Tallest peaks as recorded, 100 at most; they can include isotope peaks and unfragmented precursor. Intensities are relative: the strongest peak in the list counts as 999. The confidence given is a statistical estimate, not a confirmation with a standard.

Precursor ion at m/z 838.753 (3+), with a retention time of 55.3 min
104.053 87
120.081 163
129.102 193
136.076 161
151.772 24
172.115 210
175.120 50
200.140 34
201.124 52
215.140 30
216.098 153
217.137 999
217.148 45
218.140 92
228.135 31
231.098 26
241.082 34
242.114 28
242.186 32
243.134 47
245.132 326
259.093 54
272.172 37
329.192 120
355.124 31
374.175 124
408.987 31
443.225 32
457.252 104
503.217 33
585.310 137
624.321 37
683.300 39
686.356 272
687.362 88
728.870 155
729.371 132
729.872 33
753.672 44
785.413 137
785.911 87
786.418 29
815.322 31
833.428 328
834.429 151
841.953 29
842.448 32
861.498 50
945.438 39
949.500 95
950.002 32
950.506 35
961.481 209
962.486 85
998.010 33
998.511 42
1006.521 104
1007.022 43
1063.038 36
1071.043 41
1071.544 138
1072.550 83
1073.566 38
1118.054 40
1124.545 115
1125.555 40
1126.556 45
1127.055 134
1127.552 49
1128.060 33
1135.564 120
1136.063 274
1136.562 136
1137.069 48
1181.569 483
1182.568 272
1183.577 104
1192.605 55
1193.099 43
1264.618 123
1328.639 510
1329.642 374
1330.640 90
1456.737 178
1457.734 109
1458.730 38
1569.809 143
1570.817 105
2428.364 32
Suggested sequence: MLEENTNILKFGYQFTQQGPR - 99%
Calculated monoisotopic mass: 2513.2373 Da; Matched intensity: 86%; Bonds covered: 18 of 20; Protein: Tropomodulin-3 (TMOD3, Q9NYL9); Protein positions: 308-328; Organism: Homo sapiens
Peak labels:
| m/z | ion |
|---|---|
| 104.053 | imm(M) |
| 120.081 | imm(F) |
| 136.076 | imm(Y) |
| 175.120 | y1 |
| 200.140 | int NI-CO |
| 215.140 | int LE-CO |
| 216.098 | int NT |
| 217.137 | a2 |
| 218.140 | a2 13C |
| 228.135 | int NI |
| 231.098 | int EE-CO |
| 241.082 | int EE-H2O |
| 242.186 | int LK |
| 243.134 | int LE |
| 245.132 | b2 |
| 259.093 | int EE |
| 272.172 | y2 |
| 329.192 | y3 |
| 374.175 | b3 |
| 443.225 | int NTNI |
| 457.252 | y4 |
| 503.217 | b4 |
| 585.310 | y5 |
| 686.356 | y6 |
| 687.362 | y6 13C |
| 728.870 | y12++ |
| 729.371 | y12++ 13C |
| 729.872 | y12++ 13C2 |
| 785.413 | y13++ |
| 785.911 | y13++ 13C |
| 786.418 | y13++ 13C2 |
| 815.322 | b7-NH3 |
| 833.428 | y7 |
| 834.429 | y7 13C |
| 841.953 | y14++ |
| 842.448 | y14++ 13C |
| 945.438 | b8 |
| 949.500 | y16++ |
| 950.002 | y16++ 13C |
| 950.506 | y16++ 13C2 |
| 961.481 | y8 |
| 962.486 | y8 13C |
| 998.010 | y17-NH3++ |
| 998.511 | y17-NH3++ 13C |
| 1006.521 | y17++ |
| 1007.022 | y17++ 13C |
| 1071.043 | y18++ |
| 1124.545 | y9 |
| 1125.555 | y9 13C |
| 1126.556 | y19-H2O++ |
| 1127.055 | y19-NH3++ |
| 1127.552 | y19-NH3++ 13C |
| 1128.060 | y19-NH3++ 13C2 |
| 1135.564 | y19++ |
| 1136.063 | y19++ 13C |
| 1136.562 | y19++ 13C2 |
| 1137.069 | y19++ 13C3 |
| 1181.569 | y10 |
| 1182.568 | y10 13C |
| 1183.577 | y10 13C2 |
| 1328.639 | y11 |
| 1329.642 | y11 13C |
| 1330.640 | y11 13C2 |
| 1456.737 | y12 |
| 1457.734 | y12 13C |
| 1458.730 | y12 13C2 |
| 1569.809 | y13 |
| 1570.817 | y13 13C |

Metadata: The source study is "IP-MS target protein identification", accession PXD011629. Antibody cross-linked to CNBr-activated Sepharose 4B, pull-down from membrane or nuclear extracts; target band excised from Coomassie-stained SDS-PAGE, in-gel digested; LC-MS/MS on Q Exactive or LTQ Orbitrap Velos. The sample: material: SDS-PAGE gel band of immunoprecipitate; treatment: immunoprecipitation with monoclonal antibody; extract: antibody pull-down, in-gel digest. Peptides were produced with trypsin as the protease. Fragmentation by HCD.